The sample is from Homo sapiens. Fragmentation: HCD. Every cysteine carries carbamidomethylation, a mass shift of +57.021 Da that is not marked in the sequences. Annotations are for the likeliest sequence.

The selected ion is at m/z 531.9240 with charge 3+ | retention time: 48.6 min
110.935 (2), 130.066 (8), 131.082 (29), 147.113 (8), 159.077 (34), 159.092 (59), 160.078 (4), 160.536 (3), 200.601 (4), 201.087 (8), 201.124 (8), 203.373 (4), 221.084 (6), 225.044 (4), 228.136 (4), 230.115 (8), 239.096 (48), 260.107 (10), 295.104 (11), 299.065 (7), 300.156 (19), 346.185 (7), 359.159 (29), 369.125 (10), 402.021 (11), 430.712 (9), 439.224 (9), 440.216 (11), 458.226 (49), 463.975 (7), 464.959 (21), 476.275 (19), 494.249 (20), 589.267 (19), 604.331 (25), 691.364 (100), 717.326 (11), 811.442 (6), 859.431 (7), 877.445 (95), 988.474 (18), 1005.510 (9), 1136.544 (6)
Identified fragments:
147.113,y1 +K
476.275,y4 +SLE
604.331,y5 +Q
691.364,y6 +S
346.185,y6^2+
877.445,y7 +W
439.224,y7^2+
1005.510,y8 +Q
1136.544,y9 +M
159.077,b2 +SA
230.115,b3 +A
359.159,b4 +E
458.226,b5 +V
589.267,b6 +M
717.326,b7 +Q
859.431,y7-H2O
430.712,y7-NH3^2+
988.474,y8-NH3
494.249,y8-H2O^2+
440.216,b5-H2O
131.082,a2
201.087,int AE
201.124,int SL
260.107,int MQ
300.156,int AEV
159.092,imm(W)
Likeliest peptide: SAAEVMQWSQSLEK (confidence 0.99)
Mods: none | Share of listed intensity explained: 80% | Protein match: Regulator of G-protein signaling 1 (RGS1, Q08116) | Position in protein: 75-88 | Observed mass: 1592.750 Da | Residues whose order the peaks leave open: S1-A2, S11-E13